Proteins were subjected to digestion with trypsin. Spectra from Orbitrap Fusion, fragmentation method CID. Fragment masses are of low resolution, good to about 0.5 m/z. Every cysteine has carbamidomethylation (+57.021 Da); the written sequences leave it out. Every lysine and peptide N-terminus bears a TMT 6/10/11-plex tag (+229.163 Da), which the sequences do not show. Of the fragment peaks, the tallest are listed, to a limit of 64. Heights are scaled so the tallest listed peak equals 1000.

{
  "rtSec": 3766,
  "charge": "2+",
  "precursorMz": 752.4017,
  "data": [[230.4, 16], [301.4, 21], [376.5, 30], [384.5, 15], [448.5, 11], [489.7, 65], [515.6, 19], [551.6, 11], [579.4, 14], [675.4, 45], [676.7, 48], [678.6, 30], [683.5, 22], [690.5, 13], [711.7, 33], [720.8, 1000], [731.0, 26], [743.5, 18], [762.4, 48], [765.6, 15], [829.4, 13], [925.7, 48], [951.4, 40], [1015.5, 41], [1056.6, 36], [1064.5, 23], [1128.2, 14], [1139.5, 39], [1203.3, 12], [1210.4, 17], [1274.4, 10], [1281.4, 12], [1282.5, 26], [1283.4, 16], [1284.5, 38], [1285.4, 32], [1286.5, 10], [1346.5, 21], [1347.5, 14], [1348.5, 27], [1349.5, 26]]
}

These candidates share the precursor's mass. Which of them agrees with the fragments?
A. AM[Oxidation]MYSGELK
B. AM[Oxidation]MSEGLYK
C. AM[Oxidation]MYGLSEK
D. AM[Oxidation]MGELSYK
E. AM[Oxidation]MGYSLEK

Answer: A
The counts of b and y ions that match are 13 for A, 8 for B, 9 for C, 9 for D and 8 for E.

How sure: probable
Close rivals: SMMYSGELK (unlikely)
Labelled peaks (top candidate): {"y1 +K": 376.5, "y2 +L": 489.7, "y4 +GE": 675.4, "y5 +S": 762.4, "y6 +Y": 925.7, "y7 +M": 1056.6, "b1 +A": 301.4, "b7": 1015.5}